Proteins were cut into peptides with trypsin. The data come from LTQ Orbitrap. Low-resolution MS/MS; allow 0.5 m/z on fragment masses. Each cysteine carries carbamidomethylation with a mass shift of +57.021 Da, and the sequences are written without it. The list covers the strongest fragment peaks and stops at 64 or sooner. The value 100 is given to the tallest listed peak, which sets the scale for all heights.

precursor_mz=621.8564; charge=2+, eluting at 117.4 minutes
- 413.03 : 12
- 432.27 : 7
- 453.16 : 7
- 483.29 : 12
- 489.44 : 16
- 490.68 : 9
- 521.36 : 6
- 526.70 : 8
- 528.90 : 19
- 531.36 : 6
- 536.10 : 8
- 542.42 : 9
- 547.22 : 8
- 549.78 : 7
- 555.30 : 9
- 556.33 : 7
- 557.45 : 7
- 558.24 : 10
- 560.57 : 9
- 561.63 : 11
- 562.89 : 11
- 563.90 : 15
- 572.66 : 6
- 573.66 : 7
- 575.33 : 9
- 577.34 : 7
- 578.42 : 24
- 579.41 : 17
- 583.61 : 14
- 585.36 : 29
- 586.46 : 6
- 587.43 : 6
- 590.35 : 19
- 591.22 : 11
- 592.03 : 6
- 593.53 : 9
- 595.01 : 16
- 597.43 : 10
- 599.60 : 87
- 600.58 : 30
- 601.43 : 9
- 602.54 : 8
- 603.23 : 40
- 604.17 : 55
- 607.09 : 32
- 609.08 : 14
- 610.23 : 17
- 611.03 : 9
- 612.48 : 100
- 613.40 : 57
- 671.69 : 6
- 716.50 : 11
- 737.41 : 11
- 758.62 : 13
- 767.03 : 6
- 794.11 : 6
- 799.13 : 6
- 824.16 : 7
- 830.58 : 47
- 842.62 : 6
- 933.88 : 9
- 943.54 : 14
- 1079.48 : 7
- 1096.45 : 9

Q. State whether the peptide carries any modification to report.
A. None to report.

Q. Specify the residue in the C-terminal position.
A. Lysine (K)

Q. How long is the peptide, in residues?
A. Residue count: 12.

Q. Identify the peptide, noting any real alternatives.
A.
- ADLINNLGTIAK | good, 90%

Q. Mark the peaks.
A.
432.27  y4
489.44  y5
716.50  y7
830.58  y8
943.54  y9
528.90  y10 2+
413.03  b4
1096.45  b11
585.36  y6-NH3
737.41  b7-NH3
1079.48  b11-NH3
612.48  parent-H2O 2+